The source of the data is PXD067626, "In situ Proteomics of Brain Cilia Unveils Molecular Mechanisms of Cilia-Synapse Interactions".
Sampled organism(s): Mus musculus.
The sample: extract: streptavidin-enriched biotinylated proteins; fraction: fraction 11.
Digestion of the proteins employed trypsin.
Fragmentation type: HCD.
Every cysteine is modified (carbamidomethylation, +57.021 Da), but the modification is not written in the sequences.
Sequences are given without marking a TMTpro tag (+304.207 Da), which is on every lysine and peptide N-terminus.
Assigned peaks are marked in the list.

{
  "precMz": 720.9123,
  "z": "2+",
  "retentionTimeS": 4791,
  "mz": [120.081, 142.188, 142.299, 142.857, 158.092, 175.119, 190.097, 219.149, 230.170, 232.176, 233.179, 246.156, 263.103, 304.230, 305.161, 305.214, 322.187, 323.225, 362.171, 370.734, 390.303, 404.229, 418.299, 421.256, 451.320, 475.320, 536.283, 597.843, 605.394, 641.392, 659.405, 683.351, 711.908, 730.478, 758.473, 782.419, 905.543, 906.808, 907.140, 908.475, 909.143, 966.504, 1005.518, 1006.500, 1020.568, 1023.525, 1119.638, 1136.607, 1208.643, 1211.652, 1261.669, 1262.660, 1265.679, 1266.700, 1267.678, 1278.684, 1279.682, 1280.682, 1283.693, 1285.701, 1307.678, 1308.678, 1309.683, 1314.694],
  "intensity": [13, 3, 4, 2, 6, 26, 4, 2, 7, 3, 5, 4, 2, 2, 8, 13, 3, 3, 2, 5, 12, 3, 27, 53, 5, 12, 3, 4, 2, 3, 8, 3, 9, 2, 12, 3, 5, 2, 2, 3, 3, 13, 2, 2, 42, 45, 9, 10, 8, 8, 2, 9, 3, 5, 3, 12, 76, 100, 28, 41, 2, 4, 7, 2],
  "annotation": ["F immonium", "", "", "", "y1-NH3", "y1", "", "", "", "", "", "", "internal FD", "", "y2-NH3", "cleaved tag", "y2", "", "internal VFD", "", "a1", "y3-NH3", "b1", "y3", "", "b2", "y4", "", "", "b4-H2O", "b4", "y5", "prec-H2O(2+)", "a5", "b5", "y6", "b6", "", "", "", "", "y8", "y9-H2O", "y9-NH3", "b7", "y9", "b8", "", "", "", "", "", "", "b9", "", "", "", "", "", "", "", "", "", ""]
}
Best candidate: LGPSVFDVFR
Estimated confidence: 99%
Runners-up: none
Mods: only the fixed ones
Formula: C62[13C]7H106N14[15N]2O17
Bonds covered: 8 of 9
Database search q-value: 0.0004
Organism: Mus musculus
Measured neutral mass: 1439.810 Da
Peptide ends: one end was not made by the enzyme
Order taken from the database: P3-S4